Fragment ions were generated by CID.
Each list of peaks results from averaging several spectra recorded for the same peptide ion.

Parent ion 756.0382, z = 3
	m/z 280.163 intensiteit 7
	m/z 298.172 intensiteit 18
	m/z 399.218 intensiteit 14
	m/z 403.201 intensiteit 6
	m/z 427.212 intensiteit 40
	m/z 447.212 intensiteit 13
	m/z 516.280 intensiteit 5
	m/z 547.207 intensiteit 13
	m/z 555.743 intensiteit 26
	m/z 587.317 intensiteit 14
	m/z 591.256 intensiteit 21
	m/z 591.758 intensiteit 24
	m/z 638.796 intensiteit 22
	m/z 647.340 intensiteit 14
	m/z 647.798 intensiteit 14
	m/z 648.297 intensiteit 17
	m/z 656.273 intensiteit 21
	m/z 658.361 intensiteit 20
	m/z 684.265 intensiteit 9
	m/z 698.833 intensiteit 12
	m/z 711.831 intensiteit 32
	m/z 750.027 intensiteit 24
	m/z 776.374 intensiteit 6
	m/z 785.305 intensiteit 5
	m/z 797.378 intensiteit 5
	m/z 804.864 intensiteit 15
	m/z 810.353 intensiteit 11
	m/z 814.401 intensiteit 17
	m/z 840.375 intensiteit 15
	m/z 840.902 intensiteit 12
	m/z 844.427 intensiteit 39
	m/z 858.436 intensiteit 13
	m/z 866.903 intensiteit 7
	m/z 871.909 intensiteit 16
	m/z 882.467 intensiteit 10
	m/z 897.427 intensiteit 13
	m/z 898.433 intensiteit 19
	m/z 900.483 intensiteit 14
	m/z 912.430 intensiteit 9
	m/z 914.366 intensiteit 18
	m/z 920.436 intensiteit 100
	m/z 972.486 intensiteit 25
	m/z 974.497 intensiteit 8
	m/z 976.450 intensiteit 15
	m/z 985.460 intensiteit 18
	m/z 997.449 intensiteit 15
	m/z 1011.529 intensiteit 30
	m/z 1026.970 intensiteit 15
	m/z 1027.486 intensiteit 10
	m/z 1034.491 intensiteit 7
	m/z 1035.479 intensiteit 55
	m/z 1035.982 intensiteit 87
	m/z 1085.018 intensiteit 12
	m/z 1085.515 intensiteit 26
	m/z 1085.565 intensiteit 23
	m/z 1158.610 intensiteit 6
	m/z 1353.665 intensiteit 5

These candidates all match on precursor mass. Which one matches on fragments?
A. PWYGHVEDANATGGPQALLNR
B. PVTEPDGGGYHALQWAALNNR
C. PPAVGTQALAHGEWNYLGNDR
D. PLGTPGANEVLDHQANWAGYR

Option B, PVTEPDGGGYHALQWAALNNR. Match counts for b and y ions: 3 for A, 22 for B, 1 for C and 1 for D.

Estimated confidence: almost certain
Fragment annotation:
  280.163 b3-H2O
  298.172 b3
  399.218 a4
  403.201 y3
  427.212 b4
  516.280 y4
  547.207 internal PDGGGY
  555.743 b11++
  587.317 y5
  591.256 b12++
  591.758 b12++ 13C
  638.796 b13-H2O++
  647.340 y11++
  647.798 b13++
  648.297 b13++ 13C
  658.361 y6
  711.831 b14++
  750.027 precursor-H2O+++
  804.864 b15++
  810.353 b9
  814.401 y15++
  840.375 b16++
  844.427 y7
  866.903 b17-H2O++
  871.909 y16++
  920.436 y17++
  972.486 y8
  976.450 y18-NH3++
  1026.970 y19-NH3++
  1027.486 y19-NH3++ 13C
  1035.479 y19++
  1035.982 y19++ 13C
  1085.018 y20++
  1085.515 y20++ 13C
  1085.565 y9